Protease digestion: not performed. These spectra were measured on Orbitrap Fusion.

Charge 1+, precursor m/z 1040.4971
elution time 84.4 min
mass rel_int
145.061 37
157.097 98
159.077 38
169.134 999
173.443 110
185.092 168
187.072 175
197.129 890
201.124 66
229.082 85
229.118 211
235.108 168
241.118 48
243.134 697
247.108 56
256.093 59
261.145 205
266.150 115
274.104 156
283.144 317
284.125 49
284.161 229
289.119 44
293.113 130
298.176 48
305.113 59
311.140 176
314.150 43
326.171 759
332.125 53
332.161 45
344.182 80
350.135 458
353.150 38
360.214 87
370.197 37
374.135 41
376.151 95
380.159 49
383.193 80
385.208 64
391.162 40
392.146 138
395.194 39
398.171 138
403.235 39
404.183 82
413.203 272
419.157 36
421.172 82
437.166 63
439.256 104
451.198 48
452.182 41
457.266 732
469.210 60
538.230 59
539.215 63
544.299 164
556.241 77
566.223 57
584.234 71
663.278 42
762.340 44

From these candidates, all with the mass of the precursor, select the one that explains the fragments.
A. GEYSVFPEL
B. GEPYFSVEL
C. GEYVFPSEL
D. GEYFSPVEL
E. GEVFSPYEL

Choice D (GEYFSPVEL). Matched b and y ion counts: 4 for A, 4 for B, 3 for C, 7 for D and 2 for E.

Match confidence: confident
Interpreted peaks:
159.077: a2
187.072: b2
243.134: y2-H2O
261.145: y2
266.150: SPV-H2O internal
284.161: SPV internal
314.150: FSP-H2O internal
326.171: PVE internal
332.161: FSP internal
350.135: b3
360.214: y3
380.159: YFS-H2O internal
398.171: YFS internal
413.203: SPVE internal
439.256: y4-H2O
457.266: y4
544.299: y5
556.241: a5
566.223: b5-H2O
584.234: b5
663.278: b6-H2O
762.340: b7-H2O